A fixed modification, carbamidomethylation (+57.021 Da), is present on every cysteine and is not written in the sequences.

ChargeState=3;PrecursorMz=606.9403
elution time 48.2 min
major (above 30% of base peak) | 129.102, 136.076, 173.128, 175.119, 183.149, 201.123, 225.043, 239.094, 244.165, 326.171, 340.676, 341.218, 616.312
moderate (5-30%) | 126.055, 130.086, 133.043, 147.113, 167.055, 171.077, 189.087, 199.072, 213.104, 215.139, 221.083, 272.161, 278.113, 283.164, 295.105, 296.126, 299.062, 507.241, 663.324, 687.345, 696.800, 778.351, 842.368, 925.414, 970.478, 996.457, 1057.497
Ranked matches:
* ESPIDFCKDCPEPPK (0.90)
Modified residues: only the fixed ones
Theoretical neutral mass: 1817.7964 Da
Intensity explained: 33%
Neutral mass: 1817.799 Da
Order not fixed by the main ion series: E1-I4, D5-K8, D9-E12
Interpreted peaks: 147.113 (y1+), 244.165 (y2+), 341.218 (y3+), 842.368 (y7+), 696.800 (y11++), 129.102 (y1-H2O+), 130.086 (y1-NH3+), 199.072 (b2-H2O+), 296.126 (b3-H2O+), 189.087 (a2+), 326.171 (internal PID), 133.043 (immonium C(cam))

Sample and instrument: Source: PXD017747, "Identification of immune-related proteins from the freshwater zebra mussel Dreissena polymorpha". The sample comes from Dreissena polymorpha. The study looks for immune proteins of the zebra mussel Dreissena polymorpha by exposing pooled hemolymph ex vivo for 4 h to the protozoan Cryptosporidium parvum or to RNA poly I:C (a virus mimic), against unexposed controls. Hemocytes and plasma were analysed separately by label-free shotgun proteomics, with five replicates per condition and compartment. Proteolytic enzyme: trypsin. The instrument in this experiment was Q Exactive HF.